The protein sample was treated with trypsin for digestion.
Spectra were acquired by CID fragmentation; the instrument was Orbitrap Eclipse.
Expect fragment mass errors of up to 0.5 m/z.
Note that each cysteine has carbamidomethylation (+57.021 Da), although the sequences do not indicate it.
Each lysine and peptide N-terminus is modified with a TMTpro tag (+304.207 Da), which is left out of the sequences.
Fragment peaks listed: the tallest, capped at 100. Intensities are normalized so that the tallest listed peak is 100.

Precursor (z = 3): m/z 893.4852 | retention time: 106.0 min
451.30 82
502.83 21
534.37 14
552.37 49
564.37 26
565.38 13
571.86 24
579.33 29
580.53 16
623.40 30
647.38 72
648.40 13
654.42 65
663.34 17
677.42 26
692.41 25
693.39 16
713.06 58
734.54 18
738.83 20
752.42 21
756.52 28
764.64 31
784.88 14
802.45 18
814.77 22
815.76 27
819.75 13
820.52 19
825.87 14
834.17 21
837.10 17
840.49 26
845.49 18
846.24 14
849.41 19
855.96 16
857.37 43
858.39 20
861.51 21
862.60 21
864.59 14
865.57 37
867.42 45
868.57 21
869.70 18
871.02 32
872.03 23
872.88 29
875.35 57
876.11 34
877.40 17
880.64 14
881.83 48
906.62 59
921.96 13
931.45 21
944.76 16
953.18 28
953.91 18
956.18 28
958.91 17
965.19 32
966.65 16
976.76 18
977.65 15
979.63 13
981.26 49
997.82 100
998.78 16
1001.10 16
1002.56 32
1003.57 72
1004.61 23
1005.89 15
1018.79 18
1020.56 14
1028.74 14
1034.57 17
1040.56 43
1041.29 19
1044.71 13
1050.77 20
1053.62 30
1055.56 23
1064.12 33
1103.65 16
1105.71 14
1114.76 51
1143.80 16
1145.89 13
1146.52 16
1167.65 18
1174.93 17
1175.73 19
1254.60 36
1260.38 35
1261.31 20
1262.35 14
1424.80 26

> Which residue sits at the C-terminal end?
K = lysine.

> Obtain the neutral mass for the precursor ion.
The value is 2677.434 Da, the product of (m/z − 1.00728) and 3.

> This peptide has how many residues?
It contains 19 residues.

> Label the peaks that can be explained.
451.30 [y1] | 647.38 [b4] | 654.42 [b10-H2O++] | 906.62 [b14++] | 713.06 [b11++] | 1114.76 [b18++] | 552.37 [y2] | 867.42 [y5] | 857.37 [b6] | 1254.60 [y8] | 1064.12 [b17++] | 623.40 [y3] | 1053.62 [y6] | 756.52 [b12++] | 1424.80 [b11] | 677.42 [y9++] | 868.57 [y5 iso1] | 752.42 [y4] | 858.39 [b6 iso1] | 849.41 [y5-H2O] | 1167.65 [y7] | 663.34 [b10++] | 1028.74 [b16++] | 534.37 [b3 or y2-H2O] | 648.40 [b4 iso1]

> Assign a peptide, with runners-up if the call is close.
SAALPIFSSFVSNWDEATK
Est. probability: 0.99
Other candidates: none

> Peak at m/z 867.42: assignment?
What appears at m/z 867.42 is y5, namely the last 5 residues (DEATK), charge 1+.

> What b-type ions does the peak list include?
b4, b6, b10, b11, b12, b14, b16, b17 and b18.

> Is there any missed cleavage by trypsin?
Missed sites: 0.

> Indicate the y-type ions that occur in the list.
y1, y2, y3, y4, y5, y6, y7, y8 and y9.